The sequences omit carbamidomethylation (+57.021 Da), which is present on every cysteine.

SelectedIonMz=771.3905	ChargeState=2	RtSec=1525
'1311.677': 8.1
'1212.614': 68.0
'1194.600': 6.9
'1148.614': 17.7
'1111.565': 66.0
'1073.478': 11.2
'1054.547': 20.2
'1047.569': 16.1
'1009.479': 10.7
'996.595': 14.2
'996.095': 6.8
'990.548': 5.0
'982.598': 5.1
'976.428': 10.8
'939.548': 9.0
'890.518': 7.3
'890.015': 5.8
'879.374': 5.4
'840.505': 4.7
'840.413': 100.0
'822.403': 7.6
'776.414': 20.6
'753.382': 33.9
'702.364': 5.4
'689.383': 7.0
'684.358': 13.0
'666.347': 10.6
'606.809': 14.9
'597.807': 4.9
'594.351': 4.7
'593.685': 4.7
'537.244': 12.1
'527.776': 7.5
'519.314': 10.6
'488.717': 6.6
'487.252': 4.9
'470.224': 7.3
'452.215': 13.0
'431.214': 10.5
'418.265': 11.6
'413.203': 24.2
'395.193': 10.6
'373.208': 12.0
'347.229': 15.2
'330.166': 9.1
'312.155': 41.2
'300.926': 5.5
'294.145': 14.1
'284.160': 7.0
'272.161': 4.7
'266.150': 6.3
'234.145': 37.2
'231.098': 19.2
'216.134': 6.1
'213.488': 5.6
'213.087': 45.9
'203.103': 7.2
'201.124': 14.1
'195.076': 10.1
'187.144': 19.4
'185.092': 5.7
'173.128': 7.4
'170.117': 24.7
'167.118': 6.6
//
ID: ETVTGK[hydroxyisobutyryl]SSM[Oxidation]TALSK, 0.90
Modifications: hydroxyisobutyrylation on K6 and oxidation on M9
Theoretical neutral mass: 1540.7654 Da
Mass error: +0.7 ppm
Backbone bonds with an ion: 11 of 13
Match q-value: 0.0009
Measured neutral mass: 1540.766 Da
Annotated peaks: y8 840.413 | y11 1212.614 | y10 1111.565 | b2-H2O 213.087 | b3-H2O 312.155 | y2 234.145 | y7 753.382 | b4-H2O 413.203 | y8-CH4SO 776.414 | y9 1054.547 | b2 231.098 | y11-CH4SO 1148.614 | y10-CH4SO 1047.569 | y3 347.229 | y11²⁺ 606.809 | internal TV 201.124 | b6-H2O 684.358 | internal TGK[hydroxyisobutyryl] 373.208 | y4 418.265 | y6 666.347 | y5 519.314 | b4 431.214 | b3 330.166 | y12 1311.677 | y8-H2O 822.403 | y9²⁺ 527.776 | internal TV-CO 173.128 | b5-H2O 470.224 | a2 203.103 | y7-CH4SO 689.383 | y11-H2O 1194.600 | y2-H2O 216.134 | b6 702.364 | y9-CH4SO 990.548 | y11-H2O²⁺ 597.807 | internal GK[hydroxyisobutyryl] 272.161

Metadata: Conditions of this sample: organism: Botrytis cinerea; strain: B05.10; material: mycelium; genotype: wild type; medium: YEPD; extract: anti-lactyllysine enriched tryptic peptides. The digestion used trypsin. Fragmentation was carried out by HCD, with Q Exactive HF as the instrument.